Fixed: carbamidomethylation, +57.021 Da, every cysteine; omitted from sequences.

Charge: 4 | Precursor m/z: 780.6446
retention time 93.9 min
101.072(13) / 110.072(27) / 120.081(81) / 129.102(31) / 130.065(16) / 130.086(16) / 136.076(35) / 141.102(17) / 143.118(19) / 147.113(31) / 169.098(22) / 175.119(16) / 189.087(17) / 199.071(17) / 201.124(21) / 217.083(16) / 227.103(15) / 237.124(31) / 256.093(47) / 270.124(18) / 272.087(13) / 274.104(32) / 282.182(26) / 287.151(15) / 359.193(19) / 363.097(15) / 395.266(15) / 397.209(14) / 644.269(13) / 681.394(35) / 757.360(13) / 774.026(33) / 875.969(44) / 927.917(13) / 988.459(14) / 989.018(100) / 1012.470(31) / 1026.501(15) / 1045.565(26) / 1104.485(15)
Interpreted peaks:
147.113 → y1 +K
875.969 → y15^2+
989.018 → y17^2+ +PE
1045.565 → y18^2+ +L
217.083 → b2 +DT
274.104 → b3 +G
129.102 → y1-18
130.086 → y1-17
199.071 → b2-18
256.093 → b3-18
189.087 → a2
141.102 → internal PA-28
169.098 → internal PA
201.124 → internal IS
227.103 → internal PE
282.182 → internal PAL
359.193 → internal TGIS
363.097 → internal SCD
395.266 → internal PALL
397.209 → internal DPAL
110.072 → Imm-H
136.076 → Imm-Y
Candidates:
1. DTGISCDPALLPEPN(deam)HVMLNHLYALSIK | 35%
2. DTGISCDPALLPEPNHVMLN(deam)HLYALSIK | 25%
3. something else | 40%
The fragments leave the site open.
Measured neutral mass: 3118.549 Da

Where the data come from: Biological source: Homo sapiens. Sample conditions: material: kidney tissue; method: LC-MS/MS, Q Exactive HF. The peptides result from digestion with trypsin. Frag. method: HCD.